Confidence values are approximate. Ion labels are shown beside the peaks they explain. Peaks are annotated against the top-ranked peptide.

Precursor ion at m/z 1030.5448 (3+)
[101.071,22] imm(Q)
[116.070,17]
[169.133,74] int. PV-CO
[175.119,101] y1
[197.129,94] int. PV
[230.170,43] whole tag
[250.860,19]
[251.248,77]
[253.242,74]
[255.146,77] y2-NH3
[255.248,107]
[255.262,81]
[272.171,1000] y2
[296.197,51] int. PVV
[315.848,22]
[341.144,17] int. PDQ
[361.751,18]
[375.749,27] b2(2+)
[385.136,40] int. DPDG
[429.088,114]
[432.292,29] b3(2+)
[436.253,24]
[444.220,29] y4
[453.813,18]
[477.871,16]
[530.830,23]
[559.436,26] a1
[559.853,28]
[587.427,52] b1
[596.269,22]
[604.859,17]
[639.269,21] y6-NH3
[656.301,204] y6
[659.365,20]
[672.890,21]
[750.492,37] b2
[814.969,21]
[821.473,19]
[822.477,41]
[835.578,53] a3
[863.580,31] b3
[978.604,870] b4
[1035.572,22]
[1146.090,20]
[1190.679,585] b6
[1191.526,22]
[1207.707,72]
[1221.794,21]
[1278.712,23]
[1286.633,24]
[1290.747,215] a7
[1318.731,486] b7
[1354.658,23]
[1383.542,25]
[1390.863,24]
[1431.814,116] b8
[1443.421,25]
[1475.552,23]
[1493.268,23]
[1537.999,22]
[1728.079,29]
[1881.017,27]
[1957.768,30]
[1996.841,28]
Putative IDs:
#1 [TMT6plex]-K[TMT6plex]YIDPDQLPVVYGGTLTDPDGDPR | 90%
Modifications: a TMT 6/10/11-plex tag on the N-terminus and a TMT 6/10/11-plex tag on K1; Theoretical neutral mass: 3088.6123 Da; Explained intensity: 77%; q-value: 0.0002; Observed mass: 3088.613 Da

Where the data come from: Source species: Cyprinodon variegatus. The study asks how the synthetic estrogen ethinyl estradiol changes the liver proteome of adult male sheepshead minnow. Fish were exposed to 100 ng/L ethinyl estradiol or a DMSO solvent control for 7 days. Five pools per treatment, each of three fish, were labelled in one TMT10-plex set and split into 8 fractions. Conditions of this sample: run type: fraction series; material: liver; sex: male; TMT mix: 5 ethinyl estradiol 100 ng/L pools and 5 solvent control (DMSO) pools; time: 7 days exposure. Proteolysis: trypsin. The spectra were recorded on LTQ Orbitrap Elite.